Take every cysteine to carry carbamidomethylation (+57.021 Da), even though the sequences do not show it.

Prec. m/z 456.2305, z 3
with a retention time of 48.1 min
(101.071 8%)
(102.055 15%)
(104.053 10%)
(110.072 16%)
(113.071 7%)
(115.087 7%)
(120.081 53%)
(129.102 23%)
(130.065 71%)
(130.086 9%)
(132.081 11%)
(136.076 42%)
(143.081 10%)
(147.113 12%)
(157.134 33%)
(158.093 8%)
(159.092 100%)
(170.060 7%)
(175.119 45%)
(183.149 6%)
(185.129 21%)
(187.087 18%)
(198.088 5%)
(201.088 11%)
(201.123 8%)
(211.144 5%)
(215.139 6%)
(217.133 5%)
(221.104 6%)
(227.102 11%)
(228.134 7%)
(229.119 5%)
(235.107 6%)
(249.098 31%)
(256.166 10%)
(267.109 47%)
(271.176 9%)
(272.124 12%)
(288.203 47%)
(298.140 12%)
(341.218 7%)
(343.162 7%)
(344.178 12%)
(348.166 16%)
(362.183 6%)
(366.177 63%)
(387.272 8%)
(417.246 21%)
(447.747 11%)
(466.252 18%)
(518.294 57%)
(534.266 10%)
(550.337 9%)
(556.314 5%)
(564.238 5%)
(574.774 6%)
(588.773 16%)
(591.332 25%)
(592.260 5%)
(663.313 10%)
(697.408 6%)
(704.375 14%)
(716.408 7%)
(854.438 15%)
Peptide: EHVPEAWTELR, secure
Monoisotopic mass: 1365.6677 Da
Intensity explained: 48%
Bond coverage: 7 of 10
Fragment annotation:
(101.071 8%) [n/a]
(102.055 15%) [a_1]
(104.053 10%) [n/a]
(110.072 16%) [imm. H]
(113.071 7%) [n/a]
(115.087 7%) [n/a]
(120.081 53%) [n/a]
(129.102 23%) [n/a]
(130.065 71%) [n/a]
(130.086 9%) [n/a]
(132.081 11%) [n/a]
(136.076 42%) [n/a]
(143.081 10%) [n/a]
(147.113 12%) [n/a]
(157.134 33%) [n/a]
(158.093 8%) [y_1-NH3]
(159.092 100%) [imm. W]
(170.060 7%) [n/a]
(175.119 45%) [y_1]
(183.149 6%) [n/a]
(185.129 21%) [n/a]
(187.087 18%) [n/a]
(198.088 5%) [n/a]
(201.088 11%) [internal-EA]
(201.123 8%) [n/a]
(211.144 5%) [n/a]
(215.139 6%) [n/a]
(217.133 5%) [n/a]
(221.104 6%) [n/a]
(227.102 11%) [internal-PE]
(228.134 7%) [n/a]
(229.119 5%) [n/a]
(235.107 6%) [n/a]
(249.098 31%) [b_2-H2O]
(256.166 10%) [n/a]
(267.109 47%) [b_2]
(271.176 9%) [y_2-NH3]
(272.124 12%) [n/a]
(288.203 47%) [y_2]
(298.140 12%) [internal-PEA]
(341.218 7%) [n/a]
(343.162 7%) [n/a]
(344.178 12%) [y_5-NH3++]
(348.166 16%) [b_3-H2O]
(362.183 6%) [n/a]
(366.177 63%) [b_3]
(387.272 8%) [n/a]
(417.246 21%) [y_3]
(447.747 11%) [n/a]
(466.252 18%) [n/a]
(518.294 57%) [y_4]
(534.266 10%) [n/a]
(550.337 9%) [n/a]
(556.314 5%) [n/a]
(564.238 5%) [n/a]
(574.774 6%) [n/a]
(588.773 16%) [n/a]
(591.332 25%) [n/a]
(592.260 5%) [n/a]
(663.313 10%) [b_6]
(697.408 6%) [n/a]
(704.375 14%) [y_5]
(716.408 7%) [n/a]
(854.438 15%) [n/a]

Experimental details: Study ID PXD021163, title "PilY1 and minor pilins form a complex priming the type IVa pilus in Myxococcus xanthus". The sample material stems from Myxococcus xanthus DK 1622. Recorded for this sample: strain: DK1622 derivative. Enzyme used for proteolysis: trypsin. Recorded on Q Exactive.